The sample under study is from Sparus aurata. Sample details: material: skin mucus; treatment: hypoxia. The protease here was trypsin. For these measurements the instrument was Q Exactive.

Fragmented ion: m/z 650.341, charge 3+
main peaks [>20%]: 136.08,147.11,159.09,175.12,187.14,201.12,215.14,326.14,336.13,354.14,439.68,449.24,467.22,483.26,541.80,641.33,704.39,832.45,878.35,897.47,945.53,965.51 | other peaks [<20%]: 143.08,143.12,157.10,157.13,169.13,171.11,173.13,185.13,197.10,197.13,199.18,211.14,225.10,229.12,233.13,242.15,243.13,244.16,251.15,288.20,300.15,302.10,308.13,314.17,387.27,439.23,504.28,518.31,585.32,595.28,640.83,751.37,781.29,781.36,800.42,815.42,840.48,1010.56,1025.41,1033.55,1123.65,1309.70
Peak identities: 175.12: y1; 504.28: y4; 641.33: y5; 965.51: y8; 483.26: y8^2; 143.08: b2; 439.23: b6-H2O
Candidate: AALGSGLDGEIPNLHLTDR - 90%
Chemical formula: C83H137N25O29; Theoretical neutral mass: 1948.0014 Da; Matched intensity: 12%; Source protein: CCR4-NOT transcription complex subunit 3 (CNOT3, A0A671XJ02); Taxon: Sparus aurata; Observed mass: 1948.001 Da